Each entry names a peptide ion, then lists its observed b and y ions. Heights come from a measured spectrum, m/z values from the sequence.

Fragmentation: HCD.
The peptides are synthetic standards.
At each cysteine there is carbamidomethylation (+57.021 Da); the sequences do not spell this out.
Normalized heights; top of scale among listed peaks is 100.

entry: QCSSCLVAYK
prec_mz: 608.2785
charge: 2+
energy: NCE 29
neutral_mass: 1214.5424
mz: [147.113,289.096,310.176,376.129,377.202,381.213,463.161,464.234,480.282,544.249,593.366,753.396,840.428,906.381,927.460,1087.491]
height: [59,15,58,7,2,100,4,3,37,9,28,38,40,2,97,13]
assignment: ["y1","b2","y2","b3","y6²⁺","y3","b4","y8²⁺","y4","y9²⁺","y5","y6","y7","b8","y8","y9"]

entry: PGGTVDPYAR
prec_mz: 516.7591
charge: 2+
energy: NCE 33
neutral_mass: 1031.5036
mz: [155.081,175.119,212.103,313.151,409.219,412.219,506.272,527.246,621.299,720.367,821.415,878.437,935.458]
height: [20,14,15,15,4,6,100,27,26,21,7,23,50]
assignment: ["b2","y1","b3","b4","y3","b5","y4","b6","y5","y6","y7","y8","y9"]

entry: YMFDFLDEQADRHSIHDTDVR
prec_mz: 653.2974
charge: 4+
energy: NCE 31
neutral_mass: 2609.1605
mz: [175.119,274.187,295.111,371.678,442.180,471.736,490.262,540.265,560.268,598.610,605.289,618.316,636.305,675.829,685.328,711.348,723.670,742.348,772.693,775.377,816.373,817.359,839.898,855.432,897.412,942.464,953.954,1027.488,1079.523,1085.001,1158.536]
height: [8,100,19,6,1,1,9,1,2,4,8,12,7,4,16,9,14,10,32,11,6,8,14,4,35,3,19,9,2,11,1]
assignment: ["y1","y2","b2","y6²⁺","b3","y8²⁺","y4","y9²⁺","y14³⁺","y15³⁺","y5","y10²⁺","y16³⁺","y11²⁺","y17³⁺","y12²⁺","y18³⁺","y6","y19³⁺","y13²⁺","y20³⁺","b6","y14²⁺","y7","y15²⁺","y8","y16²⁺","y17²⁺","y9","y18²⁺","y19²⁺"]

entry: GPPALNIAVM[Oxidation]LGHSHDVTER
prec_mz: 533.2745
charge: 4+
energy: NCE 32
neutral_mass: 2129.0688
mz: [155.081,175.119,252.134,323.171,405.209,422.201,433.203,436.255,466.226,489.905,490.731,504.278,519.242,550.298,575.784,619.305,649.301,659.339,663.382,698.836,734.354,756.363,790.896,843.396,847.918,904.460,939.978,980.454,1037.476,1150.560]
height: [65,12,7,7,6,4,2,8,7,6,12,18,20,22,27,11,48,100,14,56,84,16,24,18,31,28,21,7,10,6]
assignment: ["b2","y1","b3","b4","y3","y7²⁺","y11³⁺","b5","y12³⁺","y13³⁺","y8²⁺","y4","y9²⁺","b6","y10²⁺","y5","y11²⁺","y18³⁺","b7","y12²⁺","y13²⁺","y6","y14²⁺","y7","y15²⁺","y16²⁺","y17²⁺","y8","y9","y10"]

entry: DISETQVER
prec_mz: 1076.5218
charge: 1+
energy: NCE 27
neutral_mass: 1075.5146
mz: [175.119,403.230,445.193,531.289,546.241,632.336,674.299,773.368,848.411,902.410,961.495]
height: [43,3,5,5,5,35,12,11,4,3,100]
assignment: ["y1","y3","b4","y4","b5","y5","b6","b7","y7","b8","y8"]

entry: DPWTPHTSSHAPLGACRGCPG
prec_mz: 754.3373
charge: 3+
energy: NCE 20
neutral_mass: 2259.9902
mz: [173.092,213.087,333.123,399.166,500.214,522.739,558.258,573.752,609.270,657.797,670.303,713.819,714.339,734.326,742.849,764.343,778.368,832.873,834.335,881.399,931.923,947.419,1024.963,1044.471,1044.960,1115.508,1146.496,1217.533]
height: [12,4,2,12,28,46,9,15,42,6,3,3,13,2,4,2,4,3,11,100,23,2,11,40,12,5,3,19]
assignment: ["y2","b2","y3","b3","b4","y10²⁺","y11²⁺","b10²⁺","b11²⁺","b12²⁺","y13²⁺","y14²⁺","b13²⁺","b6","b14²⁺","y15²⁺","b15²⁺","y16²⁺","y8","y17²⁺","y18²⁺","y9","y19²⁺","y10","b19²⁺","y11","b10","b11"]

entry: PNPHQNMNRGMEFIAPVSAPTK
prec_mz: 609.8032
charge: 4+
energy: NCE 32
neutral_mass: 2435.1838
mz: [147.113,212.103,248.160,345.213,350.205,385.724,416.250,446.215,469.540,503.282,518.563,573.765,574.273,602.351,639.285,674.352,699.404,703.806,710.019,742.370,770.441,777.340,809.424,833.883,869.401,883.525,1406.605]
height: [13,18,4,43,48,4,9,3,9,33,6,3,3,23,9,3,87,79,4,3,24,100,2,22,15,2,3]
assignment: ["y1","b2","y2","y3","y7²⁺","y8²⁺","y4","b4","b12³⁺","y5","b13³⁺","b10²⁺","b5","y6","b11²⁺","y13²⁺","y7","b12²⁺","y19³⁺","y20³⁺","y8","b13²⁺","y15²⁺","b14²⁺","b15²⁺","y9","b12"]

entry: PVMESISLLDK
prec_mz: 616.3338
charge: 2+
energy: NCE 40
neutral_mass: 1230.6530
mz: [147.113,197.128,262.140,328.169,375.224,457.212,488.308,544.244,575.340,688.424,775.456,904.499,1035.539,1134.608]
height: [47,100,44,11,39,9,19,7,34,9,15,12,21,7]
assignment: ["y1","b2","y2","b3","y3","b4","y4","b5","y5","y6","y7","y8","y9","y10"]

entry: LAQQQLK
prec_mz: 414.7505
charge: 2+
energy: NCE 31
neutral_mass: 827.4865
mz: [147.113,185.128,260.197,313.187,322.690,388.255,441.246,516.314,569.304,644.373,715.410]
height: [47,48,31,14,5,29,6,29,15,46,100]
assignment: ["y1","b2","y2","b3","y5²⁺","y3","b4","y4","b5","y5","y6"]

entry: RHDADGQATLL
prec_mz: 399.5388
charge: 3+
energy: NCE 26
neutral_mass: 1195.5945
mz: [132.102,205.101,240.619,245.186,294.167,298.133,326.644,390.673,409.194,426.191,476.715,480.231,533.257,595.258,652.280,780.338,851.375,952.423]
height: [55,4,2,16,5,5,10,100,6,53,17,6,3,15,16,28,21,11]
assignment: ["y1","b3²⁺","b4²⁺","y2","b2","b5²⁺","b6²⁺","b7²⁺","b3","b8²⁺","b9²⁺","b4","b10²⁺","b5","b6","b7","b8","b9"]

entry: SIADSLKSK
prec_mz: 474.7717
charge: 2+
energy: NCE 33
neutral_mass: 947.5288
mz: [147.113,201.123,234.145,272.160,281.682,339.195,362.240,374.714,387.187,431.256,474.219,562.356,677.383,715.398,748.420,802.430,861.504]
height: [3,42,9,4,2,2,18,8,9,4,1,24,23,1,100,1,1]
assignment: ["y1","b2","y2","b3","y5²⁺","y6²⁺","y3","y7²⁺","b4","y8²⁺","b5","y5","y6","b7","y7","b8","y8"]

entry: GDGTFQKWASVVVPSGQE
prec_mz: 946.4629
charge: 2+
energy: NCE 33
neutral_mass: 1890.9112
mz: [148.060,173.056,276.119,331.125,333.140,420.173,478.193,496.235,517.225,539.751,589.285,606.252,616.294,638.820,715.362,734.347,920.426,991.463,1078.495,1177.564,1276.632,1375.700]
height: [1,1,5,2,8,7,2,1,100,1,1,3,13,1,1,5,6,5,3,6,6,6]
assignment: ["y1","b2","y2","b4","y3","y4","b5","b9²⁺","y5","b10²⁺","b11²⁺","b6","y6","b12²⁺","y7","b7","b8","b9","b10","b11","b12","b13"]

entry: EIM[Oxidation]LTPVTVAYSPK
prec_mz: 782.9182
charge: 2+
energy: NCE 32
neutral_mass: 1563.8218
mz: [147.113,244.166,331.198,390.169,765.414,961.535,1062.583,1175.667]
height: [22,25,30,27,21,100,27,15]
assignment: ["y1","y2","y3","b3","y7","y9","y10","y11"]